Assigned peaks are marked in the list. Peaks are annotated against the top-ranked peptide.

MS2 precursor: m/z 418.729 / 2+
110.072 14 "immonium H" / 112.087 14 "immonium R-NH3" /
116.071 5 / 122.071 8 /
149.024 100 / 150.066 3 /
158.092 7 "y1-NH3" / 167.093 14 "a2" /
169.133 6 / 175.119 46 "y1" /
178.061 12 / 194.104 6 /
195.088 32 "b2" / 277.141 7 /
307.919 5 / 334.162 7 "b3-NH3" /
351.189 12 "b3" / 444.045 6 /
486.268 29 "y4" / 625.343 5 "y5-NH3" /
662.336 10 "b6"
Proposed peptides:
1. GHRPVDR | 90%
Mods: none
Matched intensity: 55%
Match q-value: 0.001
From protein: Fibrinogen beta chain (Fgb, Q8K0E8)
Precursor neutral mass: 835.443 Da
Order not shown by the fragments: G1-H2, P4-D6

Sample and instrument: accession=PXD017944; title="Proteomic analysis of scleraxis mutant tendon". Sample: Mus musculus. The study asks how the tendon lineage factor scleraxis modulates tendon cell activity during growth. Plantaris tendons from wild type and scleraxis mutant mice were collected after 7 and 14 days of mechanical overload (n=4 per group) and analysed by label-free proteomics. Sample details: material: plantaris tendon; genotype: wild type; treatment: mechanical overload; time: 14 days overload; extract: 4 M guanidine-HCl soluble fraction. The digesting enzyme was trypsin. Instrument = Q Exactive.